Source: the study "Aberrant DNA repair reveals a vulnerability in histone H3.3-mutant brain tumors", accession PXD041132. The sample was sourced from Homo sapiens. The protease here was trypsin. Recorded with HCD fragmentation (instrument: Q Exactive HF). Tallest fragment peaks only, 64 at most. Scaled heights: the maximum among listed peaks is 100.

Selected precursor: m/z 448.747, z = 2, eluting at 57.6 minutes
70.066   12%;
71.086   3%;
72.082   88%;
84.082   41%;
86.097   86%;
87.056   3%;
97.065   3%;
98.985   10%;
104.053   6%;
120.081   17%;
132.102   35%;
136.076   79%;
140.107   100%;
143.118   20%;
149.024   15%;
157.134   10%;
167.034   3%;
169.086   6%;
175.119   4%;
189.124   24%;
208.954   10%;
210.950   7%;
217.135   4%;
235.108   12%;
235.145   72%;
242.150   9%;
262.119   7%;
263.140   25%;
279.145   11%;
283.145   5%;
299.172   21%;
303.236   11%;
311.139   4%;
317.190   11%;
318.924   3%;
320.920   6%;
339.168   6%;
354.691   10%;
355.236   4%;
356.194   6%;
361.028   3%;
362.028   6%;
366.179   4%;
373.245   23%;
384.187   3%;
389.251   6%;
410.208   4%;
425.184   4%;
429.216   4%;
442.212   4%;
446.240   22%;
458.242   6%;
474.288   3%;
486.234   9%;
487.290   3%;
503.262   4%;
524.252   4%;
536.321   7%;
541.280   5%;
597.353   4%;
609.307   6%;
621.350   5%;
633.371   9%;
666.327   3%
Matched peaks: [(72.082, "Imm-V"), (86.097, "Imm-L/I"), (87.056, "Imm-N"), (120.081, "Imm-F"), (132.102, "y(1)"), (136.076, "Imm-Y"), (189.124, "y(2)"), (235.145, "a(2)"), (242.150, "internal K[+56.0262]G"), (262.119, "internal FN"), (263.140, "b(2)"), (283.145, "internal YF-CO"), (299.172, "internal NK[+56.0262]"), (311.139, "internal YF"), (354.691, "b(5)++"), (355.236, "y(3)-H2O"), (356.194, "internal NK[+56.0262]G"), (373.245, "y(3)"), (410.208, "b(3)"), (425.184, "internal YFN"), (446.240, "internal FNK[+56.0262]"), (487.290, "y(4)"), (503.262, "internal FNK[+56.0262]G"), (524.252, "b(4)"), (609.307, "internal YFNK[+56.0262]")]
Best hit: VYFNK[+56.0262]GL
ID confidence: fairly high, 90%
Modified residues: propionylation on K5 | Molecular formula: C44H65N9O11 | Calculated monoisotopic mass: 895.4804 Da | Bond coverage: 5 of 6 | Order not shown by the fragments: V1-Y2